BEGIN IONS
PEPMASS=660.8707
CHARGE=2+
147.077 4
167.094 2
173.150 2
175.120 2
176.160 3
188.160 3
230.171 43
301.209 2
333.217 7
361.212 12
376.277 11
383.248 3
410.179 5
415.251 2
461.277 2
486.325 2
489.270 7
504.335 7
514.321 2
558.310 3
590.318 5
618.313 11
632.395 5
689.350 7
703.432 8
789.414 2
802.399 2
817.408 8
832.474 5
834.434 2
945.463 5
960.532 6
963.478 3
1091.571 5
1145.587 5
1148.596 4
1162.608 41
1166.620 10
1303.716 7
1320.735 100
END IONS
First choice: (tmt)-MQEAQQK(tmt)
P(correct): 0.99
PTMs: a TMT 6/10/11-plex tag on the N-terminus and a TMT 6/10/11-plex tag on K7
Elemental formula: C50[13C]8H99N13[15N]2O17S
Calculated monoisotopic mass: 1319.7273 Da
Precursor error: -0.4 ppm
Intensity explained: 70%
Cleavages seen: 6 of 6
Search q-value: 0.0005
Species: Cupriavidus necator
Observed mass: 1319.727 Da
Marked peaks: 230.171: intact tag; 333.217: a1; 361.212: b1; 376.277: y1; 461.277: a2; 486.325: y2-18; 489.270: b2; 504.335: y2; 590.318: a3; 618.313: b3; 632.395: y3; 689.350: b4; 703.432: y4; 789.414: a5; 817.408: b5; 832.474: y5; 945.463: b6; 960.532: y6; 1320.735: p

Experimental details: The sample material stems from Cupriavidus necator H16. The study examines how Cupriavidus necator H16 responds to nitrogen limitation, which induces PHA bioplastic production. Cells were grown 48 h in minimal gluconate medium with full or limited ammonium. They were compared by expression proteomics and by TMT-labelled thermal proteome profiling of intact cells across a heat gradient. Protease used: trypsin. Instrument | Q Exactive. Fragment m/z values are singly charged equivalents where a charge could be assigned, and as recorded otherwise.